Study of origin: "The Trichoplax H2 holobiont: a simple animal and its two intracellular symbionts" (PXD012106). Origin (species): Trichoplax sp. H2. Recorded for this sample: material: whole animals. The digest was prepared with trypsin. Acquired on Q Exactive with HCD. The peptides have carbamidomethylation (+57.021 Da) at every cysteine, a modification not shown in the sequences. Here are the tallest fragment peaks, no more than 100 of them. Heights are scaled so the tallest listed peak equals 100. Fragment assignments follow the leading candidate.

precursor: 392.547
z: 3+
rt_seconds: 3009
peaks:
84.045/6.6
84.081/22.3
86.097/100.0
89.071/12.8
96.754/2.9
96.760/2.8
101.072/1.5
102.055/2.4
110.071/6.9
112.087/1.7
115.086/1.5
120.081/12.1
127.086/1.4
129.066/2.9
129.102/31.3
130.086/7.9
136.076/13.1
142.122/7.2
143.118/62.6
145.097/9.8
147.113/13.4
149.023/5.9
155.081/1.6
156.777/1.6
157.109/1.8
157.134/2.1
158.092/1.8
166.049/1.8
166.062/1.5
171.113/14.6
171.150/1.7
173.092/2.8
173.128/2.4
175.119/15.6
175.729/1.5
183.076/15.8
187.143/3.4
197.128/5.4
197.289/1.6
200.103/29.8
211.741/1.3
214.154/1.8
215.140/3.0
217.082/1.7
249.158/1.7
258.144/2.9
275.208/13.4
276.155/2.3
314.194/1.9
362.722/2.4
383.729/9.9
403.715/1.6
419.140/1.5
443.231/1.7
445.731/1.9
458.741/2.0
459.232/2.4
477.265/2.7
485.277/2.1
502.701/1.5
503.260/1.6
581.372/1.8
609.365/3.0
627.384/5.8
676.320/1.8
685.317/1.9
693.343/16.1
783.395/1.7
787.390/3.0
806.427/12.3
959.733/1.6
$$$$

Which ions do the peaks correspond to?
y1 147.113 | y2 275.208 | y4 477.265 | y6 693.343 | y7 806.427 | y7^2+ 403.715 | y9^2+ 503.260 | b2 171.113 | y1-18 129.102 | y1-17 130.086 | y6-17 676.320 | y8-18^2+ 458.741 | y8-17^2+ 459.232 | a2 143.118 | a3 214.154 | internal-AQ 200.103 | internal-SE 217.082 | internal-SESD 419.140 | E-18 immonium 84.045 | K-17 immonium 84.081 | L/I immonium 86.097 | Q immonium 101.072 | E immonium 102.055

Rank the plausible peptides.
#1 GLAQISESDKK (confidence 0.99)

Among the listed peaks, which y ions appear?
y1, y2, y4, y6, y7 and y9.

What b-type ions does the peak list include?
b2.